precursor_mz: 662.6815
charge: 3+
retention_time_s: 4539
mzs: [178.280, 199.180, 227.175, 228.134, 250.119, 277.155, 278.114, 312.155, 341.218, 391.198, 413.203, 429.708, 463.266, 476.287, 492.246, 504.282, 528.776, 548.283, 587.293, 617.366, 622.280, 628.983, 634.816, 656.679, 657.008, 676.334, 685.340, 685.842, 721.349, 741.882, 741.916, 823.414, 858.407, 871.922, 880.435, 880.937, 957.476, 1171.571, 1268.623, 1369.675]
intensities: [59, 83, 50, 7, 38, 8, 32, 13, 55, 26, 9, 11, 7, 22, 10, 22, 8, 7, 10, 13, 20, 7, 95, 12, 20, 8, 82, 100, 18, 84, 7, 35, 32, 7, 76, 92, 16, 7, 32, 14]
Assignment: LLNYITPDVVHVMMQGR
Assignment confidence: very strong
Modifications: none
Molecular formula: C88H144N24O24S2
Error: -0.0 ppm
Explained intensity: 94%
Cleavages seen: 11 of 16
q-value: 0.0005
Source protein: Vegetative protein 296 (sufC, P80866)
Organism: Bacillus subtilis
Measured neutral mass: 1985.023 Da
Identified fragments: y12 2+ isotope 685.842, y11 2+ 634.816, y15 2+ isotope 880.937, y13 2+ 741.882, a2 199.180, y12 2+ 685.340, y15 2+ 880.435, b3 341.218, b2 227.175, internal NY-CO 250.119, y14 2+ 823.414, y11 1268.623, internal NY 278.114, y7 858.407, internal LNY 391.198, b4 504.282, a4 476.287, y5 622.280, prec-NH3 3+ 657.008, y6 721.349, y8 957.476, y12 1369.675, internal PDV 312.155, b5 617.366, prec-H2O 3+ 656.679, y7 2+ 429.708, internal NYIT 492.246, y15 3+ 587.293, internal TPDV 413.203, internal YI 277.155, y12-H2O 2+ 676.334, y9 2+ 528.776, y10 1171.571, internal PDVVH 548.283, internal LN 228.134, y15-NH3 2+ 871.922

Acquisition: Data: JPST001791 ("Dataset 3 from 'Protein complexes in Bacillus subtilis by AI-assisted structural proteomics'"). The sample analysed here came from Bacillus subtilis subsp. subtilis str. 168. In-cell crosslinking mass spectrometry with the cleavable crosslinker DSSO was used to map protein-protein interactions in Bacillus subtilis. For this dataset the soluble proteome of crosslinked cells was separated by protein size exclusion chromatography into pools, each digested, with crosslinked peptides enriched and fractionated by cation exchange and peptide size exclusion chromatography before LC-MS; results were used to validate AlphaFold-Multimer models. The sample: strain: 168; material: cells, soluble proteome; treatment: in-cell crosslinking with DSSO; extract: crosslinked peptides enriched by cation exchange and size exclusion chromatography. The proteins had been digested by trypsin. Instrument of acquisition: Orbitrap Fusion Lumos.